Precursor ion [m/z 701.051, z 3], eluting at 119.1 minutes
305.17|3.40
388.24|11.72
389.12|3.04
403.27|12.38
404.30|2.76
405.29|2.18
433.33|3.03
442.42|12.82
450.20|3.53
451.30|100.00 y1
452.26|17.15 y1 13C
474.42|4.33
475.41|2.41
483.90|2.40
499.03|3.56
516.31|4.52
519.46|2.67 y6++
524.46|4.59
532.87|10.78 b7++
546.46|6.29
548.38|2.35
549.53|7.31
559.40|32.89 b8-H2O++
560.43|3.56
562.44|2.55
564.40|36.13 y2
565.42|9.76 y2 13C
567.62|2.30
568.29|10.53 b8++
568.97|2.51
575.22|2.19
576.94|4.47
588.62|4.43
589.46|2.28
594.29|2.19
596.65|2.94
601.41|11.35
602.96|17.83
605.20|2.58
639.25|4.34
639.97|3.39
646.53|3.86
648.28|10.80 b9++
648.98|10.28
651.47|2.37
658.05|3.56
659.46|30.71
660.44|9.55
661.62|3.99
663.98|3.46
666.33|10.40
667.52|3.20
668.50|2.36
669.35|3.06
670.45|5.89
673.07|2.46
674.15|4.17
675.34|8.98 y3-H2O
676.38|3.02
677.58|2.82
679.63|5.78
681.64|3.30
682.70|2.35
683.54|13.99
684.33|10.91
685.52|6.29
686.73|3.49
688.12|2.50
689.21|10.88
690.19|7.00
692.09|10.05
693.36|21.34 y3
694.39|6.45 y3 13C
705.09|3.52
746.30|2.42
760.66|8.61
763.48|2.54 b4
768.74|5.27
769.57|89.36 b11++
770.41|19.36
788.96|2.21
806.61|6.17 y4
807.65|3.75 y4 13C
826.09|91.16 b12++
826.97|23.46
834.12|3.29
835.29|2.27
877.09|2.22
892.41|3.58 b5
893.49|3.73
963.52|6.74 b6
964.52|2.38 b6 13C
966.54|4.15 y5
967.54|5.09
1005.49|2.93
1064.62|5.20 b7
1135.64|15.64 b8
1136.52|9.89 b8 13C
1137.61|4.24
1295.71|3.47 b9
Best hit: (tmtpro)-VETEEATAC(cam)LELK(tmtpro)
Reliability: confident, 99%
Modified residues: a TMTpro tag on the N-terminus, carbamidomethylation on C9 and a TMTpro tag on K13; Chemical formula: C78[13C]14H155N17[15N]4O31S; Theoretical neutral mass: 2100.1270 Da; Cleavages seen: 9 of 12; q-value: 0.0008; Protein match: Isoform 3 of Kinesin-like protein KIF20B (KIF20B, Q96Q89-3); Protein's organism: Homo sapiens; Precursor neutral mass: 2100.131 Da; Residues whose order the peaks leave open: V1-E4

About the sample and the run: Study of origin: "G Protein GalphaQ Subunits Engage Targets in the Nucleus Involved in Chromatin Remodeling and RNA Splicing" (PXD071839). The biological material was derived from Homo sapiens. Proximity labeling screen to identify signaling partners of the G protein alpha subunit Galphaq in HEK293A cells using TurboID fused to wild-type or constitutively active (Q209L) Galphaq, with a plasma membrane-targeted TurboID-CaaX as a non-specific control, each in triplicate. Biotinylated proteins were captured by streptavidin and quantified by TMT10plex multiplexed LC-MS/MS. Sample details: strain: HEK293A; material: cells; extract: streptavidin pulldown of biotinylated proteins; multiplexed conditions: Galphaq(Q209L)-TurboID, Galphaq(wild type)-TurboID, TurboID-CaaX control. The peptides result from digestion with trypsin. Instrument = Orbitrap Fusion; fragmentation = CID. MS2 resolution: low (0.5 m/z tolerance).